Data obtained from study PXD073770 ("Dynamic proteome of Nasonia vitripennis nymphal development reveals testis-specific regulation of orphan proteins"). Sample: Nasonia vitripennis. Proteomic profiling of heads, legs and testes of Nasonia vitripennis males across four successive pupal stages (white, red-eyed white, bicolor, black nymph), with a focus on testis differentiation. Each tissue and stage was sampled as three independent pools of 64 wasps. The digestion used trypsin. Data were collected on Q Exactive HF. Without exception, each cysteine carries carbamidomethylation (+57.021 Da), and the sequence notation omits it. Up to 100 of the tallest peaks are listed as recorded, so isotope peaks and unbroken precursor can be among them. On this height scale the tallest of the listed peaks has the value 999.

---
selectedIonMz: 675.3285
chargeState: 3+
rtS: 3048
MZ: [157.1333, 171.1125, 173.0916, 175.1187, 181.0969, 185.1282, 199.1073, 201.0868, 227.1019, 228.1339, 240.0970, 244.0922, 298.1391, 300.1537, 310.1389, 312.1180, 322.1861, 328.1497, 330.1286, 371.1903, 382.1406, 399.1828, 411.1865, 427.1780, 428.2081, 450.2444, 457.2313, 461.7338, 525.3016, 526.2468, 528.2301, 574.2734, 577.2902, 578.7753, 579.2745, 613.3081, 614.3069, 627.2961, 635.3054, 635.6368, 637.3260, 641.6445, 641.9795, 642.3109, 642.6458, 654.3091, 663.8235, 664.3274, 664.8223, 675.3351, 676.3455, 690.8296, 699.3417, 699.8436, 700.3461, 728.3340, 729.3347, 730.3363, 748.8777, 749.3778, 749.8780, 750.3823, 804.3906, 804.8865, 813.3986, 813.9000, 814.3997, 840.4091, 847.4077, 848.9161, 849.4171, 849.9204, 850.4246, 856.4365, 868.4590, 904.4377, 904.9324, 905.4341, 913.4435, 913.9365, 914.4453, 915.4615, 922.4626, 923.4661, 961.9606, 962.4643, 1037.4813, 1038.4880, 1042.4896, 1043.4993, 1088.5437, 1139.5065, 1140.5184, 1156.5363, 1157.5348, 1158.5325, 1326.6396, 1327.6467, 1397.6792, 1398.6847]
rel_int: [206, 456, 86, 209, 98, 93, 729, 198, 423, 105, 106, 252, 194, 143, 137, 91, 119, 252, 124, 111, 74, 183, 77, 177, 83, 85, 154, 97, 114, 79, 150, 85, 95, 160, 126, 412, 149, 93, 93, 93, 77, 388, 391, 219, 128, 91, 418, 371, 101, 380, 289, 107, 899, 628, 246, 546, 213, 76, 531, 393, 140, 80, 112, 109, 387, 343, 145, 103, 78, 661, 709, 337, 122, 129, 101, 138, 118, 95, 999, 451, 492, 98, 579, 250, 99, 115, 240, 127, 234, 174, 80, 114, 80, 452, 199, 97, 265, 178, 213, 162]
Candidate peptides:
  TPEAEVAGLNEGKDYQFR (99%)
Mods: none
Elemental formula: C88H134N24O31
Theoretical neutral mass: 2022.9647 Da
Backbone bonds with an ion: 17 of 17
Neutral mass: 2022.964 Da
Residues whose order the peaks leave open: none
Marked peaks: 175.12: y(1), 322.19: y(2), 450.24: y(3), 613.31: y(4), 728.33: y(5), 856.44: y(6), 913.44: y(7), 457.23: y(7)++, 1042.49: y(8), 1156.54: y(9), 578.78: y(9)++, 635.31: y(10)++, 1326.64: y(11), 663.82: y(11)++, 1397.68: y(12), 699.34: y(12)++, 748.88: y(13)++, 813.40: y(14)++, 848.92: y(15)++, 961.96: y(17)++, 641.64: y(17)+++, 199.11: b(2), 328.15: b(3), 399.18: b(4), 528.23: b(5), 627.30: b(6), 1139.51: y(9)-NH3, 690.83: y(12)-NH3++, 804.39: y(14)-H2O++, 840.41: y(15)-NH3++, 904.44: y(16)-H2O++, 181.10: b(2)-H2O, 310.14: b(3)-H2O, 171.11: a(2), 300.15: a(3), 371.19: a(4), 173.09: int. EA-CO, 201.09: int. EA, 227.10: int. PE, 228.13: int. LN, 244.09: int. NE, 298.14: int. PEA, 312.12: int. EAE-H2O, 330.13: int. EAE, 427.18: int. PEAE, 526.25: int. PEAEV, 579.27: y(9)++ iso1, 614.31: y(4) iso1, 641.98: y(17)+++ iso1, 642.31: y(17)+++ iso2, 642.65: y(17)+++ iso3, 664.33: y(11)++ iso1, 699.84: y(12)++ iso1, 700.35: y(12)++ iso2, 729.33: y(5) iso1, 730.34: y(5) iso2, 749.38: y(13)++ iso1, 749.88: y(13)++ iso2, 750.38: y(13)++ iso3, 804.89: y(14)-H2O++ iso1, 813.90: y(14)++ iso1, 814.40: y(14)++ iso2, 849.42: y(15)++ iso1, 849.92: y(15)++ iso2, 850.42: y(15)++ iso3, 904.93: y(16)-H2O++ iso1, 905.43: y(16)-H2O++ iso2, 914.45: y(7) iso1, 962.46: y(17)++ iso1, 1043.50: y(8) iso1, 1140.52: y(9)-NH3 iso1, 1157.53: y(9) iso1, 1158.53: y(9) iso2, 1327.65: y(11) iso1, 1398.68: y(12) iso1